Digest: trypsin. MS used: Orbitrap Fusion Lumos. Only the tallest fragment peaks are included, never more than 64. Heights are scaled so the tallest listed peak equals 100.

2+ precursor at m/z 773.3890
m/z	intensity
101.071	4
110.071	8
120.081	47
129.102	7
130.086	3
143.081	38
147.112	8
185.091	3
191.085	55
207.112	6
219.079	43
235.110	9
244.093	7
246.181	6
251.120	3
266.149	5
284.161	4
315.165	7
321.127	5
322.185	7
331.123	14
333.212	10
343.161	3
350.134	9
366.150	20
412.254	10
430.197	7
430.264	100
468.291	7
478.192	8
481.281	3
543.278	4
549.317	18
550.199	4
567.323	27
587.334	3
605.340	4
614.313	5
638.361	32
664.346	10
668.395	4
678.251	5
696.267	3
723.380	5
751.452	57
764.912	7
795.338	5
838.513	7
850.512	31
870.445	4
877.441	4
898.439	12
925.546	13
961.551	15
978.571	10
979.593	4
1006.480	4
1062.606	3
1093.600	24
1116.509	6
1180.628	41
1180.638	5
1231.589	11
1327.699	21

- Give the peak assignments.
  147.112 [y1 +K] | 246.181 [y2 +V] | 333.212 [y3 +S] | 430.264 [y4 +P] | 567.323 [y5 +H] | 638.361 [y6 +A] | 751.452 [y7 +L] | 850.512 [y8 +V] | 978.571 [y9 +Q] | 1093.600 [y10 +D] | 1180.628 [y11 +S] | 1327.699 [y12 +F] | 664.346 [y12^2] | 219.079 [b2 +SM] | 366.150 [b3 +F] | 696.267 [b6 +SDQ] | 795.338 [b7 +V] | 1116.509 [b10 +LAH] | 129.102 [y1-H2O] | 130.086 [y1-NH3] | 412.254 [y4-H2O] | 549.317 [y5-H2O] | 961.551 [y9-NH3] | 481.281 [y9-NH3^2] | 550.199 [b5-H2O] | 678.251 [b6-H2O] | 191.085 [a2] | 185.091 [int PS] | 244.093 [int DQ] | 266.149 [int PSV-H2O] | 284.161 [int PSV] | 322.185 [int LAH] | 331.123 [int SDQ] | 343.161 [int DQV] | 350.134 [int FSD] | 478.192 [int FSDQ] | 101.071 [immonium Q] | 110.071 [immonium H] | 120.081 [immonium F]

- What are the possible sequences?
    SMFSDQVLAHPSVK 99%

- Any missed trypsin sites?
  There are none.

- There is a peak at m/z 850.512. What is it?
  What appears at m/z 850.512 is y8, namely the last 8 residues (VLAHPSVK), charge 1+.

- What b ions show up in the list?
  b2, b3, b6, b7 and b10.

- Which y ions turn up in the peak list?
  y1, y2, y3, y4, y5, y6, y7, y8, y9, y10, y11 and y12.